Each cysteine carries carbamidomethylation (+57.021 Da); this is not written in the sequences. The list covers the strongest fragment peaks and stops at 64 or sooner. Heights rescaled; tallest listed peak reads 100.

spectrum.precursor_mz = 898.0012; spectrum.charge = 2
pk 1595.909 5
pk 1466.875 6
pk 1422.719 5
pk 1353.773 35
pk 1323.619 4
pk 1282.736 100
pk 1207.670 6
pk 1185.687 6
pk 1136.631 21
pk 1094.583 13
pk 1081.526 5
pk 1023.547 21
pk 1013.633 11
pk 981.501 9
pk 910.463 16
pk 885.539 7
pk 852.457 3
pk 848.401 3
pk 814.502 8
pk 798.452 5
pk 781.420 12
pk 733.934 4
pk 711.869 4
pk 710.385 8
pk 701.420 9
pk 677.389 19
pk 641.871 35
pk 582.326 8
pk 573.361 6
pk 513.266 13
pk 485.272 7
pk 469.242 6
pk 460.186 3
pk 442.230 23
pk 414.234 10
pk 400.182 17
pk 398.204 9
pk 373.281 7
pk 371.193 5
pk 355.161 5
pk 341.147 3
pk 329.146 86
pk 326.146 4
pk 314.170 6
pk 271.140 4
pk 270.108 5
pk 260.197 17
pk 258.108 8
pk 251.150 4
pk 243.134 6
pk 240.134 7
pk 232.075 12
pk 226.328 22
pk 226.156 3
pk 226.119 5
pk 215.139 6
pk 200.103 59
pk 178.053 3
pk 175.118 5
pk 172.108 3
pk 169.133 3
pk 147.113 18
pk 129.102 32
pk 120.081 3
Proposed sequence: AQEIAPGDKAIQAELLK [very high, 99%]
Calculated monoisotopic mass: 1793.9887 Da | Precursor mass error: -0.5 ppm | Cleavages seen: 13 of 16 | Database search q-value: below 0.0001 | Observed mass: 1793.988 Da
Identified fragments:
mz,ion
147.113,y1
260.197,y2
373.281,y3
573.361,y5
701.420,y6
814.502,y7
885.539,y8
1013.633,y9
1185.687,y11
1282.736,y12
641.871,y12 2+
1353.773,y13
677.389,y13 2+
733.934,y14 2+
1595.909,y15
798.452,y15 2+
200.103,b2
329.146,b3
442.230,b4
513.266,b5
910.463,b9
981.501,b10
1094.583,b11
1422.719,b14
711.869,b14 2+
129.102,y1-H2O
172.108,a2
414.234,a4
485.272,a5
215.139,internal EI-CO
226.119,internal APG
243.134,internal EI
258.108,internal QE
270.108,internal PGD
314.170,internal EIA
341.147,internal APGD
371.193,internal QEI
398.204,internal PGDK
469.242,internal PGDKA
582.326,internal PGDKAI

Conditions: Biological source: Rattus norvegicus. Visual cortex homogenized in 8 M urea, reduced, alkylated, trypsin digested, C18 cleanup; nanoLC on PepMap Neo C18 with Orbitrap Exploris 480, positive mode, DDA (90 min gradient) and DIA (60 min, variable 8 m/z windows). Proteolysis: trypsin. Measurements were performed with Orbitrap Exploris 480 as the instrument.